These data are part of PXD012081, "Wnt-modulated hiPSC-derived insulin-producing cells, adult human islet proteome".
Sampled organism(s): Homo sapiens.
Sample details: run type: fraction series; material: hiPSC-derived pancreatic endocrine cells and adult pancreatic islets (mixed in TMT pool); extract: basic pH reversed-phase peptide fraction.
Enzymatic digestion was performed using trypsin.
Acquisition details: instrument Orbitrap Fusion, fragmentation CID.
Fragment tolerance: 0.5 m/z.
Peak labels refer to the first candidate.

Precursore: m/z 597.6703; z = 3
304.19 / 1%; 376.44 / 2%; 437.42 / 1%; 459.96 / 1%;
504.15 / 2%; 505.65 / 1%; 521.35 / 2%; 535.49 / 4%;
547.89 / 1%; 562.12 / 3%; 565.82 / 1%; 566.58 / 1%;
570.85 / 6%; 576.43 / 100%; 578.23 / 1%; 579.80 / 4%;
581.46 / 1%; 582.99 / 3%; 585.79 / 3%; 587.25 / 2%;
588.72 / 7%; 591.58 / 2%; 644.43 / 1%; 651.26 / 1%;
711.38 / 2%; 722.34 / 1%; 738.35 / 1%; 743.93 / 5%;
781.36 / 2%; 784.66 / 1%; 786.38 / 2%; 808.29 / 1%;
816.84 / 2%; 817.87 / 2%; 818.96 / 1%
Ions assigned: y2+ 504.15, b9++ 535.49, b10++ 570.85
Leading candidate: (tmt)-ARGQGSSPVAM(ox)QK(tmt)
How sure: high
PTMs: a TMT 6/10/11-plex tag on the N-terminus, oxidation on M11 and a TMT 6/10/11-plex tag on K13; Molecular formula: C69[13C]8H133N21[15N]2O23S; Theoretical neutral mass: 1789.9874 Da; Explained intensity: 7%; Cleavages seen: 3 of 12; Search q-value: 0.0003; Protein: Vinculin (VCL, P18206); Order not shown by the fragments: A1-V9, Q12-K13